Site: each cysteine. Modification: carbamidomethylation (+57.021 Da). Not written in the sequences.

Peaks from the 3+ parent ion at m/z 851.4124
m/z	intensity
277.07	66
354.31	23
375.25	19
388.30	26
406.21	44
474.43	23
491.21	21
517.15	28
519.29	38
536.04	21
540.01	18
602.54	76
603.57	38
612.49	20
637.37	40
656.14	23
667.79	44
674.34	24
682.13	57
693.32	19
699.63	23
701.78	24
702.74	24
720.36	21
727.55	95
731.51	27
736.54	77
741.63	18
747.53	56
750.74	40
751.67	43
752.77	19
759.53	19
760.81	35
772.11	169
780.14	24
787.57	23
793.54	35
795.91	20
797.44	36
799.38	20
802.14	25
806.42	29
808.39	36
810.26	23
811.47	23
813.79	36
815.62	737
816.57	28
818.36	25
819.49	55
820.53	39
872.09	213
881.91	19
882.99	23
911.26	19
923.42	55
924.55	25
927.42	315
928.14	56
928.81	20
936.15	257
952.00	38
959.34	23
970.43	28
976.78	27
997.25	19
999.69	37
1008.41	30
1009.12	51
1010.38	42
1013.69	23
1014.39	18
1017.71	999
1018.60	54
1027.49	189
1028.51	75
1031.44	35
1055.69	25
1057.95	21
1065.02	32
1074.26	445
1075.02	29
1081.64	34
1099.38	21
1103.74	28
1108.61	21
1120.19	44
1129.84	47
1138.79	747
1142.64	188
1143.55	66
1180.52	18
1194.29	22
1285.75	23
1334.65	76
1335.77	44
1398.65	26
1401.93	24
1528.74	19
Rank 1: FEELYQLSAHPESTTVEEDISK
Confidence: 99%
PTMs: none
Molecular formula: C112H170N26O42
Matched intensity: 63%
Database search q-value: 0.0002
Protein: Acrosomal protein KIAA1210 (KIAA1210, Q9ULL0)
Organism: Homo sapiens
Precursor neutral mass: 2551.215 Da
Order taken from the database: F1-E2, P11-E12, S13-T15, E17-K22
Identified fragments:
- b2, 277.07
- b3, 406.21
- b4, 519.29
- y12 2+, 667.79
- y6, 720.36
- y13-H2O 2+, 727.55
- y14 2+, 772.11
- b6, 810.26
- y15 2+, 815.62
- y7, 819.49
- y16 2+, 872.09
- b7, 923.42
- b7 M+1, 924.55
- y17-H2O 2+ or y17-NH3 2+, 927.42
- y17 2+, 936.15
- b8, 1010.38
- y18 2+, 1017.71
- y19 2+, 1074.26
- b9, 1081.64
- y10, 1108.61
- y20 2+, 1138.79
- y12, 1334.65
- y12 M+1, 1335.77

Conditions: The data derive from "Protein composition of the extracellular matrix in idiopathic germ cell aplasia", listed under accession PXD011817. Sample: Homo sapiens. Conditions of this sample: material: testis decellularized extracellular matrix; clinical group: idiopathic non-obstructive azoospermia; extract: urea/thiourea/CHAPS/Zwittergent solubilized ECM proteins, tryptic FASP digest. The enzyme used for digestion was trypsin. The peptides were measured on LTQ Orbitrap. Expect fragment mass errors of up to 0.5 m/z.